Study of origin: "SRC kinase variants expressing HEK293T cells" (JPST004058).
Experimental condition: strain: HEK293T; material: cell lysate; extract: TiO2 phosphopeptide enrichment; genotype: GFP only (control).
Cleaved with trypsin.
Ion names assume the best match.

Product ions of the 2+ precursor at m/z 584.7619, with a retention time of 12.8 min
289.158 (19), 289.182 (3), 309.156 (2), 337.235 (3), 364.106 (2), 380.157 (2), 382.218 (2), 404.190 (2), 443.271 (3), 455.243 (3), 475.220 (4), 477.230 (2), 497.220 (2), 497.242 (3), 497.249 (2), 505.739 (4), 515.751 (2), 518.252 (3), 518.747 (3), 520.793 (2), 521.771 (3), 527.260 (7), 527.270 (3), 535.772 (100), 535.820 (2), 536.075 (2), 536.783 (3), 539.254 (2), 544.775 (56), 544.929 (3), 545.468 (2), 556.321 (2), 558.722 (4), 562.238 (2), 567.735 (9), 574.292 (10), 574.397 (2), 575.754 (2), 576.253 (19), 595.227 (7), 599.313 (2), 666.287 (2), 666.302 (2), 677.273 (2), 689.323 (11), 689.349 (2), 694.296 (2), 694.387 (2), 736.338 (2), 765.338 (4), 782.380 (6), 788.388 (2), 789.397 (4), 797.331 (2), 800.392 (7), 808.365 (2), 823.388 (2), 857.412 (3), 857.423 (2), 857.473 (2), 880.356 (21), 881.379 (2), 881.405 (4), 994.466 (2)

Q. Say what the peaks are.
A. y2 = 289.158, b3-NH3 = 364.106, b4-H3PO4 = 382.218, y3 = 404.190, y4 = 475.220, b5-H3PO4 = 497.249, parent-H3PO4 2+ = 535.772, y5 = 574.292, parent-H2O 2+ = 575.754, parent-NH3 2+ = 576.253, b5 = 595.227, a6 = 666.302, b6-NH3 = 677.273, y6 = 689.323, b6 = 694.296, b7 = 765.338, b8-H3PO4 = 782.380, y7 = 788.388, y8-H3PO4 = 857.412, b8 = 880.356

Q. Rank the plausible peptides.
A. GRS[+79.9663]VDVADNR 0.99